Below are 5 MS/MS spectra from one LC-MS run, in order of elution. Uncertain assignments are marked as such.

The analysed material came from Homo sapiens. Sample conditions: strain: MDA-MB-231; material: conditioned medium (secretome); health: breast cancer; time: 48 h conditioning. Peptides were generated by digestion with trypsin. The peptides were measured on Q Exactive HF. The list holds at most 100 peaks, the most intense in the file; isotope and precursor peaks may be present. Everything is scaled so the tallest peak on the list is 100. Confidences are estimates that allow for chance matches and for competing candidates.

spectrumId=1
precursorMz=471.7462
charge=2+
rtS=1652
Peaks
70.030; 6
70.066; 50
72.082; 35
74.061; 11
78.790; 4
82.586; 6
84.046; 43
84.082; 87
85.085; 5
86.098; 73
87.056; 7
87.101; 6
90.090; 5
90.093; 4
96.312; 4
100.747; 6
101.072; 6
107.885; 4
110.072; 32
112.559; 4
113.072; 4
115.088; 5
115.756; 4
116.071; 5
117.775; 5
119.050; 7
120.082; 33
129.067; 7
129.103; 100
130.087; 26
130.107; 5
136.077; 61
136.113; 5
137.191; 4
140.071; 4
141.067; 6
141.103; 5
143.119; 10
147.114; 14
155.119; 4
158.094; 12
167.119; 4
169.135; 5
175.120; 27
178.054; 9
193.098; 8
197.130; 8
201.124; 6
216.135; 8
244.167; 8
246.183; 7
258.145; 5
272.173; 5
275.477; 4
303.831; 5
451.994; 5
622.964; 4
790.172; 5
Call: unidentified

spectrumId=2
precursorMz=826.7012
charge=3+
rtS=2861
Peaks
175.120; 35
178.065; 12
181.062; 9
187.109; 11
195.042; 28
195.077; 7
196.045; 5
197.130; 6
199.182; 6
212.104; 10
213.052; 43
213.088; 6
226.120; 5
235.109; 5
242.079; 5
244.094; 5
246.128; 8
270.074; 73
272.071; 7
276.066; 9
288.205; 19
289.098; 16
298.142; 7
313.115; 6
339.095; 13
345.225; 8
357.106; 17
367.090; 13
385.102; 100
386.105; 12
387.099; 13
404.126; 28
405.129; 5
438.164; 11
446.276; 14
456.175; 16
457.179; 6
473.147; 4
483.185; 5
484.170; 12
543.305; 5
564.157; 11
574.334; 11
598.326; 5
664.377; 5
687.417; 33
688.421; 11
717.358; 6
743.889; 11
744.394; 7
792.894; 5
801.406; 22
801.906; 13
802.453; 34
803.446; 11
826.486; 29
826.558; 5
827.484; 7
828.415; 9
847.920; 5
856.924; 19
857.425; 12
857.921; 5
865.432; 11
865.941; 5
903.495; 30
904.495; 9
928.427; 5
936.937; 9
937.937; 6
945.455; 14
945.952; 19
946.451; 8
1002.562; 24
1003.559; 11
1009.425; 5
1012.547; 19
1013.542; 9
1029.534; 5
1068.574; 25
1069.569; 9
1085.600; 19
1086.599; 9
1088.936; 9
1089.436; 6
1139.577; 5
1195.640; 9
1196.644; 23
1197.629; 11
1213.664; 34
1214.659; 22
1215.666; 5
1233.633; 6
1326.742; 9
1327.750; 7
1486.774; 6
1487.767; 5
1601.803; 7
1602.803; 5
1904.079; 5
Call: unidentified

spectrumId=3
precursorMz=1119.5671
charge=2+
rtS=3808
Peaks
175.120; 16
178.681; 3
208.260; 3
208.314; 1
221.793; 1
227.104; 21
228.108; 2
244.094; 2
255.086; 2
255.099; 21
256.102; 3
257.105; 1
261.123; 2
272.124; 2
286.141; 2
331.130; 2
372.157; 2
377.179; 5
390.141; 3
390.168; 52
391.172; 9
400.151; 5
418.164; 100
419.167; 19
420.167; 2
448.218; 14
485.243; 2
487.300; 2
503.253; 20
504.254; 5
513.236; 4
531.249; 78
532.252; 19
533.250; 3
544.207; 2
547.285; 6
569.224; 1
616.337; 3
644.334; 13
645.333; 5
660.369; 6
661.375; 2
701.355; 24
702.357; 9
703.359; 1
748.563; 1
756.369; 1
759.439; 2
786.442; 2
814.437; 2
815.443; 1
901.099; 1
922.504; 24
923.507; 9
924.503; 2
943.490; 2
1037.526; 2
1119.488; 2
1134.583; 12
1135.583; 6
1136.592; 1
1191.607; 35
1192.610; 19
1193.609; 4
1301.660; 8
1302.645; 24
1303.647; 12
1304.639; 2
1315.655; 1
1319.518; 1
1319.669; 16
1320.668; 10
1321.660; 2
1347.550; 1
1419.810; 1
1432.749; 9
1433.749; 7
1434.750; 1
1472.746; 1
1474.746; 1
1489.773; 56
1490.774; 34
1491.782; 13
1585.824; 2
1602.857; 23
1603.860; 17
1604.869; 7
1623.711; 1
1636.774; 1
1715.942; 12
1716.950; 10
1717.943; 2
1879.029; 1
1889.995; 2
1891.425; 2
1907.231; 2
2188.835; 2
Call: no confident match

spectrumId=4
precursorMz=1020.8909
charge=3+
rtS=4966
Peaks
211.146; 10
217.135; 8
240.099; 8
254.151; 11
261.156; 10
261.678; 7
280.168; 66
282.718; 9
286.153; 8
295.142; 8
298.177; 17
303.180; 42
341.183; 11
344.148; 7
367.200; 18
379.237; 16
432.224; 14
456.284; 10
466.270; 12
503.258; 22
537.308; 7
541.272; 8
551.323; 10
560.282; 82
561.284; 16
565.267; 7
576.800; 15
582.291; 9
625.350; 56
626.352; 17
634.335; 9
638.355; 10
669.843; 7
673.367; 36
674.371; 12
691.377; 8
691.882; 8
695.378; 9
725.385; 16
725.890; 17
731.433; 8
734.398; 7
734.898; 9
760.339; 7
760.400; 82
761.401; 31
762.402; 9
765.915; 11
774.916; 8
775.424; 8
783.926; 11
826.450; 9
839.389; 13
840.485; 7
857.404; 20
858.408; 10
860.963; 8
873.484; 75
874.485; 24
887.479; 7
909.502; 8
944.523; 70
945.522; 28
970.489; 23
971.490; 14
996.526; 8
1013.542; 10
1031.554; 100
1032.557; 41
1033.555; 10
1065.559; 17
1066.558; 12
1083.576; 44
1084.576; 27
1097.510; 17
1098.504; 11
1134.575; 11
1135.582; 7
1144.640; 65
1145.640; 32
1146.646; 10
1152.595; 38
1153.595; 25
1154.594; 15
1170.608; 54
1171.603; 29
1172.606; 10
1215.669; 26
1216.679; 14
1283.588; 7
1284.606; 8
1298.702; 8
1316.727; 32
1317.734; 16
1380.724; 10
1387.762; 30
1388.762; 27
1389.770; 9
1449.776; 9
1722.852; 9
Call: no reliable match

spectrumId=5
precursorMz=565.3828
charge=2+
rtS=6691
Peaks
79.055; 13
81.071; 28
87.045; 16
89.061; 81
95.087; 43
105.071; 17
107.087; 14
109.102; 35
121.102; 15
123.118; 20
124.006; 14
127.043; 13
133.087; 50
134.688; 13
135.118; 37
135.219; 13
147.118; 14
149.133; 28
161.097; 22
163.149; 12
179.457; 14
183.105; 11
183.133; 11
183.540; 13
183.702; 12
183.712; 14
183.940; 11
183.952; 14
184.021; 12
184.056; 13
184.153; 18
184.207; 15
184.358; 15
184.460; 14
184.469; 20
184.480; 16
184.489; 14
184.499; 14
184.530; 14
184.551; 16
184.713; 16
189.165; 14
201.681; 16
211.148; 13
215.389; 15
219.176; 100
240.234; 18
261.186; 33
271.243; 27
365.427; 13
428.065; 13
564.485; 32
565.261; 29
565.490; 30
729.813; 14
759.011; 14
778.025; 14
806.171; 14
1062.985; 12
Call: unassigned